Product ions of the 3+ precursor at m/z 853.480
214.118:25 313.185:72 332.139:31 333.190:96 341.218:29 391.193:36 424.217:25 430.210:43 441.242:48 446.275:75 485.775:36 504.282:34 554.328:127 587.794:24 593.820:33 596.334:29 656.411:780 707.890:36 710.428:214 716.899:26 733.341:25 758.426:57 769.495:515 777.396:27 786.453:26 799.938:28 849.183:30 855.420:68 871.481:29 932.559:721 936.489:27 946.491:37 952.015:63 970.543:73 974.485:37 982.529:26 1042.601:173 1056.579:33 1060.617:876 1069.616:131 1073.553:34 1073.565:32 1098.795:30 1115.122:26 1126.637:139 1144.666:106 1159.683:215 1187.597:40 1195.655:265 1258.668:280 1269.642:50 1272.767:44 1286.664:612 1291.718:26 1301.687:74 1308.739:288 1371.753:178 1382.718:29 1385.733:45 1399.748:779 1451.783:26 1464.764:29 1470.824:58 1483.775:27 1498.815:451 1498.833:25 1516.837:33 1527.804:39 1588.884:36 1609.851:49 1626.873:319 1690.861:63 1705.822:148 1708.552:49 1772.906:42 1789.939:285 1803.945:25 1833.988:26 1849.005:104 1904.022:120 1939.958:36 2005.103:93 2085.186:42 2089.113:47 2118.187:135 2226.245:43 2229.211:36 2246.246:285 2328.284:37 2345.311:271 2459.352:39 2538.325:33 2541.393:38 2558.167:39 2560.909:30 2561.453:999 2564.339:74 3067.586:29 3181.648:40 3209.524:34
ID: VNVQIRPYVGC(+57.02)LVQYLPLLWK
Reliability: 99%
Also possible: n/a
Modified residues: carbamidomethylation on C11; Formula: C122H192N30O28S; Theoretical neutral mass: 2557.4243 Da; Intensity explained: 70%; Bond coverage: 17 of 20; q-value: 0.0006; Protein: Importin-11 (Ipo11, Q8K2V6); Residues whose order the peaks leave open: P7-Y8, P17-L18, W20-K21
Interpreted peaks: 333.190 [y2], 446.275 [y3], 656.411 [y5], 769.495 [y6], 932.559 [y7], 1060.617 [y8], 1159.683 [y9], 1272.767 [y10], 716.899 [y11++], 1588.884 [y13], 1849.005 [y15], 2005.103 [y16], 2118.187 [y17], 2246.246 [y18], 2345.311 [y19], 2459.352 [y20], 214.118 [b2], 313.185 [b3], 441.242 [b4], 554.328 [b5], 710.428 [b6], 970.543 [b8], 485.775 [b8++], 1069.616 [b9], 1126.637 [b10], 1286.664 [b11], 1399.748 [b12], 1498.815 [b13], 1626.873 [b14], 1789.939 [b15], 952.015 [b16++], 2226.245 [b19], 2229.211 [y18-NH3], 1115.122 [y18-NH3++], 2328.284 [y19-NH3], 424.217 [b4-NH3], 1269.642 [b11-NH3], 1382.718 [b12-NH3], 1609.851 [b14-NH3], 1772.906 [b15-NH3], 1258.668 [a11], 1371.753 [a12], 1470.824 [a13], 341.218 [internal VQI], 391.193 [internal VQY], 430.210 [internal VGC(+57.02)L], 504.282 [internal LVQY]

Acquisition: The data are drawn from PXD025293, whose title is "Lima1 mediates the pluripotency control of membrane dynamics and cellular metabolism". Derived from Mus musculus. Conditions of this sample: treatment: proximity-dependent biotinylation of Lima1 interactors; extract: anti-biotin antibody enrichment of biotinylated peptides. Proteins were cut into peptides with trypsin. The instrument in this experiment was timsTOF Pro. Fragment peaks have been charge-reduced to 1+ wherever their charge could be determined.